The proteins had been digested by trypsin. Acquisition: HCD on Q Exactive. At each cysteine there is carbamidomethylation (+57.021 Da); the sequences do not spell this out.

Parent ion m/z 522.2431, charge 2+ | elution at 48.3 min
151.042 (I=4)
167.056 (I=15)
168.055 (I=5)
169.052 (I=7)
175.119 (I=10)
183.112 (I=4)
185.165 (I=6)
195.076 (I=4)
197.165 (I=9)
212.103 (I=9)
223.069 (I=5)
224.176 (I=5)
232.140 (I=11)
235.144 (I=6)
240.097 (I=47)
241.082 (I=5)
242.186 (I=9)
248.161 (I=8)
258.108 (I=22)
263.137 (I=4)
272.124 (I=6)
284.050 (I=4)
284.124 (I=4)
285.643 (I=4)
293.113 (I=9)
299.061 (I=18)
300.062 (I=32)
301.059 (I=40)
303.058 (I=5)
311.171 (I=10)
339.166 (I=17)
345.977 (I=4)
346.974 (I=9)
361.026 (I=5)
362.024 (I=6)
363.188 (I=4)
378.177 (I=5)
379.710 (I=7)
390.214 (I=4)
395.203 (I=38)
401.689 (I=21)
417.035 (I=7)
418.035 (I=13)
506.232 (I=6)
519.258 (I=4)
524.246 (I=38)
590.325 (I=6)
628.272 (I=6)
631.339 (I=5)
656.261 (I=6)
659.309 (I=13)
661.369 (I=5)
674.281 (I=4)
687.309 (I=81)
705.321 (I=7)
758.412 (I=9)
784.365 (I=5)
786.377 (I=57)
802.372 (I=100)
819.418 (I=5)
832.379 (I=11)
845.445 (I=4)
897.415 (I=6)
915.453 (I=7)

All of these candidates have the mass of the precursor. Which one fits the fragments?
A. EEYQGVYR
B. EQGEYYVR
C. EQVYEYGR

Which one? C, EQVYEYGR. Tally of matched b and y ions: 1 for A, 3 for B and 7 for C.

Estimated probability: 0.99
Peak labels: 175.119 -> y1 +R, 232.140 -> y2 +G, 395.203 -> y3 +Y, 524.246 -> y4 +E, 687.309 -> y5 +Y, 786.377 -> y6 +V, 258.108 -> b2 +EQ, 378.177 -> y3-NH3, 506.232 -> y4-H2O, 897.415 -> y7-NH3, 240.097 -> b2-H2O, 241.082 -> b2-NH3, 339.166 -> b3-H2O, 235.144 -> internal VY-CO, 263.137 -> internal VY, 293.113 -> internal YE